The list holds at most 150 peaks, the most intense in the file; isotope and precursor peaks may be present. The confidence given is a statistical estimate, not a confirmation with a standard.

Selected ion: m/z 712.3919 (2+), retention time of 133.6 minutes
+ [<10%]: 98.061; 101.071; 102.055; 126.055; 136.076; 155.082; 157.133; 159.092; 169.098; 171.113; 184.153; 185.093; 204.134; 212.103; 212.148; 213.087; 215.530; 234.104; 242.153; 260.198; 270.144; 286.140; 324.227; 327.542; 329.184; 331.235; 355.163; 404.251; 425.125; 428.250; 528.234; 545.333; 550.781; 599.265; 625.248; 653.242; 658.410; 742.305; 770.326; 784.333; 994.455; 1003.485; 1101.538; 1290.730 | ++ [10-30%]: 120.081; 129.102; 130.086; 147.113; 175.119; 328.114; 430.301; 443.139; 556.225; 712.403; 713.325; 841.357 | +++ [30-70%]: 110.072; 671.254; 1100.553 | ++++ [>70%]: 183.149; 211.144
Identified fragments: 147.113 is y1 +K | 260.198 is y2 +I | 331.235 is y3 +A | 430.301 is y4 +V | 545.333 is y5 +D | 658.410 is y6 +L | 1003.485 is y9 +DDD | 1100.553 is y10 +P | 550.781 is y10++ | 211.144 is b2 +LP | 324.227 is b3 +I | 994.455 is b9 | 129.102 is y1-H2O | 130.086 is y1-NH3 | 183.149 is a2 | 171.113 is int VA | 185.093 is int PD-CO | 213.087 is int PD | 286.140 is int DVA | 328.114 is int PDD | 443.139 is int PDDD | 556.225 is int PDDDL | 671.254 is int PDDDLD | 184.153 is a2 M+1 | 212.148 is b2 M+1
Putative peptide: LPIPDDDLDVAIK
Chance of being right: 0.99
Alternative assignments: none close
Elemental formula: C64H106N14O22
Bond coverage: 9 of 12
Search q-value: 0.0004
Neutral mass: 1422.769 Da
Stretches of unproven order: L1-P2

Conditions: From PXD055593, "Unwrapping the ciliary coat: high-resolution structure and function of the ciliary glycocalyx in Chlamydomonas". The specimen is from Chlamydomonas reinhardtii. Experimental condition: strain: M32; genotype: wild type; material: isolated cilia. The peptides come from proteins digested with trypsin. Instrument and fragmentation method: Q Exactive HF, HCD.